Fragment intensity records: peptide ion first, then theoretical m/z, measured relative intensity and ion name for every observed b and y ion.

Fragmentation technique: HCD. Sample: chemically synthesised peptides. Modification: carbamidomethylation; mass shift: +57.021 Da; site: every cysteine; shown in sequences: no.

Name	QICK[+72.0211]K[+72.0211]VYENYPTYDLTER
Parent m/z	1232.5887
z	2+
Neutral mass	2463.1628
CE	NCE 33
175.119(30) <y1>
242.150(40) <b2>
405.209(24) <y3>
518.293(29) <y4>
633.320(20) <y5>
994.484(100) <y8>
1157.547(34) <y9>
1271.590(41) <y10>
1400.633(21) <y11>
1563.696(74) <y12>
1662.765(36) <y13>

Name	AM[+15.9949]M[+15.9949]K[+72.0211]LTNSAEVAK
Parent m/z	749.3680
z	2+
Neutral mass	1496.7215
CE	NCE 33
147.113(46) <y1>
218.150(42) <y2>
219.080(50) <b2>
317.218(27) <y3>
366.115(27) <b3>
446.261(10) <y4>
491.223(6) <b8++>
517.298(8) <y5>
566.231(21) <b4>
604.330(22) <y6>
640.332(14) <y11++>
679.315(11) <b5>
718.373(26) <y7>
819.421(100) <y8>
932.505(72) <y9>
1132.621(46) <y10>
1181.518(8) <b10>
1279.656(26) <y11>

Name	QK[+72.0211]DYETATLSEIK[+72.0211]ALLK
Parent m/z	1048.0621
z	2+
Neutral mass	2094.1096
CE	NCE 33
147.113(39) <y1>
260.197(53) <y2>
329.182(73) <b2>
373.281(43) <y3>
444.209(50) <b3>
444.318(81) <y4>
505.227(6) <b8++>
607.272(8) <b4>
644.434(74) <y5>
736.315(13) <b5>
757.518(36) <y6>
837.362(5) <b6>
886.561(29) <y7>
908.400(7) <b7>
973.593(100) <y8>
1086.677(57) <y9>
1187.725(99) <y10>
1258.762(78) <y11>
1359.809(94) <y12>
1451.690(17) <b12>
1488.852(48) <y13>
1651.915(23) <y14>
1766.942(27) <y15>

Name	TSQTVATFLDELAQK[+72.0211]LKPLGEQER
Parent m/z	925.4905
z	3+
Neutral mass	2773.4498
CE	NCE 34
175.119(21) <y1>
189.087(7) <b2>
618.284(12) <y5>
828.421(100) <y7>
855.973(16) <y14++>
956.516(34) <y8>
1043.563(13) <y17++>
1069.600(37) <y9>
1179.139(11) <y20++>
1269.716(24) <y10>
1397.775(16) <y11>
1468.812(21) <y12>

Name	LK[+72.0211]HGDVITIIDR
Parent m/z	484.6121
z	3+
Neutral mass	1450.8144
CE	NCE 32
175.119(51) <y1>
254.648(1) <b4++>
258.661(4) <y4++>
290.146(8) <y2>
309.184(3) <y5++>
312.161(19) <b5++>
314.207(5) <b2>
361.695(5) <b6++>
365.727(1) <y6++>
403.230(60) <y3>
451.266(9) <b3>
468.761(5) <b8++>
508.288(1) <b4>
516.314(33) <y4>
617.362(100) <y5>
623.315(34) <b5>
669.872(1) <y11++>
722.383(64) <b6>
730.446(8) <y6>
829.514(1) <y7>
835.467(12) <b7>
936.515(1) <b8>

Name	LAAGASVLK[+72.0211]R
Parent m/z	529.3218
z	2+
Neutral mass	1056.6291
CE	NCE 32
175.119(100) <y1>
185.128(92) <b2>
256.166(15) <b3>
313.187(8) <b4>
337.713(4) <y5++>
373.232(3) <y6++>
375.235(13) <y2>
384.224(2) <b5>
401.743(2) <y7++>
437.261(1) <y8++>
442.266(2) <b9++>
471.256(1) <b6>
472.780(1) <y9++>
488.319(34) <y3>
570.325(1) <b7>
587.388(18) <y4>
674.420(54) <y5>
683.409(1) <b8>
745.457(21) <y6>
802.478(65) <y7>
873.515(97) <y8>
944.552(25) <y9>

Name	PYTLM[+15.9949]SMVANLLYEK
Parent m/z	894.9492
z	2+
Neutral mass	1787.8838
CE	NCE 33
147.113(41) <y1>
261.123(100) <b2>
276.155(29) <y2>
362.171(93) <b3>
439.219(64) <y3>
475.255(14) <b4>
552.303(39) <y4>
622.291(9) <b5>
665.387(20) <y5>
709.323(5) <b6>
779.430(23) <y6>
840.363(12) <b7>
850.467(41) <y7>
939.431(17) <b8>
949.535(28) <y8>
1010.469(15) <b9>
1080.576(18) <y9>
1124.511(15) <b10>
1167.608(43) <y10>
1237.596(6) <b11>
1314.643(17) <y11>
1350.680(4) <b12>
1427.727(10) <y12>
1528.775(9) <y13>

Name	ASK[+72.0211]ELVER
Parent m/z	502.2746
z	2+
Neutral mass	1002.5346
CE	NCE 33
159.076(9) <b2>
175.119(32) <y1>
304.162(16) <y2>
359.193(4) <b3>
403.230(26) <y3>
423.240(18) <y6++>
466.756(8) <y7++>
488.235(4) <b4>
516.314(57) <y4>
601.319(1) <b5>
645.357(100) <y5>
845.473(38) <y6>
932.505(10) <y7>

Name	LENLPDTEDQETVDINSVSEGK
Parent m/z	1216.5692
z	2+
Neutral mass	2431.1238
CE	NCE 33
204.134(27) <y2>
243.134(73) <b2>
357.177(100) <b3>
420.209(56) <y4>
720.352(36) <y7>
833.436(34) <y8>
948.463(47) <y9>
1047.532(21) <y10>
1148.579(43) <y11>

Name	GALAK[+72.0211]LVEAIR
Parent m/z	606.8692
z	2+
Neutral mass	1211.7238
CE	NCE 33
129.066(3) <b2>
175.119(23) <y1>
242.150(38) <b3>
288.203(7) <y2>
294.179(2) <y5++>
313.187(14) <b4>
359.240(20) <y3>
450.779(8) <y7++>
486.298(2) <y8++>
488.283(30) <y4>
513.303(9) <b5>
587.351(60) <y5>
626.387(4) <b6>
700.435(100) <y6>
725.456(1) <b7>
900.551(66) <y7>
971.588(61) <y8>
1084.672(7) <y9>

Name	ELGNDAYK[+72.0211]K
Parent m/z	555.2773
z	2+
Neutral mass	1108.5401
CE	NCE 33
147.113(28) <y1>
243.134(12) <b2>
291.168(1) <y4++>
300.155(1) <b3>
347.229(59) <y2>
405.703(1) <y6++>
414.198(1) <b4>
434.214(1) <y7++>
490.756(1) <y8++>
510.292(43) <y3>
529.225(1) <b5>
581.329(34) <y4>
696.356(34) <y5>
810.399(11) <y6>
867.421(100) <y7>
980.505(4) <y8>

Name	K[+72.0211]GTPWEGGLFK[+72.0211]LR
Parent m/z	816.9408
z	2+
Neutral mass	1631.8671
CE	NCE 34
175.119(20) <y1>
258.145(44) <b2>
288.203(9) <y2>
359.193(64) <b3>
386.187(1) <b6++>
488.319(10) <y3>
589.322(2) <y9++>
635.388(15) <y4>
637.848(14) <y10++>
642.325(1) <b5>
688.372(1) <y11++>
748.472(6) <y5>
771.367(2) <b6>
805.493(15) <y6>
862.515(90) <y7>
991.557(84) <y8>
1177.636(39) <y9>
1274.689(100) <y10>
1375.737(5) <y11>
1432.758(9) <y12>